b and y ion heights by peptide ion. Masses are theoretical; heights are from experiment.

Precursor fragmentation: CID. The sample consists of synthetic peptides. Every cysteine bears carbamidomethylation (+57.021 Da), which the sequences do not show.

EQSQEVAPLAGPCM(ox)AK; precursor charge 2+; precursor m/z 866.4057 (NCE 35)
345.140   30 = b3
365.185   10 = y3
473.199   10 = b4
516.254   20 = y10++
525.216   20 = y4
565.788   30 = y11++
602.242   30 = b5
622.269   80 = y5
630.310   20 = y12++
679.290   390 = y6
694.339   30 = y13++
701.310   210 = b6
737.855   120 = y14++
750.327   190 = y7
772.347   230 = b7
801.884   30 = y15++
869.400   10 = b8
960.464   1000 = y9
982.484   70 = b9
1031.501   520 = y10
1053.521   120 = b10
1110.543   40 = b11
1130.570   120 = y11
1259.612   60 = y12
1474.703   20 = y14

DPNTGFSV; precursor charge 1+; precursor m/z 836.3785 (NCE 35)
327.130   30 = b3
352.187   10 = y3
428.178   110 = b4
485.199   130 = b5
510.256   80 = y5
624.299   110 = y6
632.267   1000 = b6
719.299   620 = b7
721.352   60 = y7

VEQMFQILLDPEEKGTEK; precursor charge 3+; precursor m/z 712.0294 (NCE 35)
229.118   120 = b2
276.155   10 = y2
357.177   100 = b3
459.232   140 = y8++
488.217   40 = b4
516.746   100 = y9++
562.320   30 = y5
573.288   90 = y10++
629.830   570 = y11++
635.286   150 = b5
686.372   170 = y12++
691.362   60 = y6
750.401   170 = y13++
763.344   30 = b6
820.405   30 = y7
823.935   300 = y14++
850.932   30 = b14++
876.428   50 = b7
879.443   30 = b15++
889.456   410 = y15++
917.457   90 = y8
929.966   40 = b16++
953.485   1000 = y16++
989.512   30 = b8
994.488   30 = b17++
1018.006   140 = y17++
1032.484   30 = y9
1102.597   20 = b9
1145.568   20 = y10
1217.623   10 = b10

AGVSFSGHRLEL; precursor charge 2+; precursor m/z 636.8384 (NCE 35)
228.134   10 = b3
261.145   10 = y2
315.166   30 = b4
374.229   20 = y3
406.225   30 = y7++
450.228   120 = b9++
462.235   20 = b5
479.759   70 = y8++
506.770   130 = b10++
523.275   370 = y9++
530.330   150 = y4
549.267   20 = b6
571.291   1000 = b11++
572.809   120 = y10++
601.320   70 = y11++
606.288   20 = b7
667.389   110 = y5
724.410   230 = y6
743.347   80 = b8
811.442   370 = y7
899.448   80 = b9
958.510   140 = y8
1012.532   40 = b10
1045.542   110 = y9

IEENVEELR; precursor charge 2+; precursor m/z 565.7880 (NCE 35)
243.134   340 = b2
372.177   80 = b3
444.725   60 = y7++
486.219   50 = b4
509.246   90 = y8++
645.357   100 = y5
759.400   260 = y6
888.442   1000 = y7
1017.485   70 = y8

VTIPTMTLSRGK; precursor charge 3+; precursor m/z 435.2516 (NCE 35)
201.123   150 = b2
314.207   20 = b3
331.203   10 = y6++
447.267   10 = y4
495.774   760 = y9++
552.316   1000 = y10++
560.352   10 = y5
579.321   30 = b11++
602.840   370 = y11++

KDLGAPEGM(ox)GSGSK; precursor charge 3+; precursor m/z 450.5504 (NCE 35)
244.129   10 = b2
291.166   10 = y3
291.666   80 = b6++
320.142   150 = y7++
356.187   90 = b7++
357.213   40 = b3
378.198   20 = y4
384.698   40 = b8++
414.235   30 = b4
433.190   1000 = y9++
435.220   190 = y5
458.216   70 = b9++
468.708   30 = y10++
485.272   620 = b5
486.726   170 = b10++
497.219   40 = y11++
530.242   30 = b11++
553.761   10 = y12++
582.325   60 = b6
602.269   30 = b13++
611.274   10 = y13++
639.277   180 = y7
711.367   80 = b7
768.319   50 = y8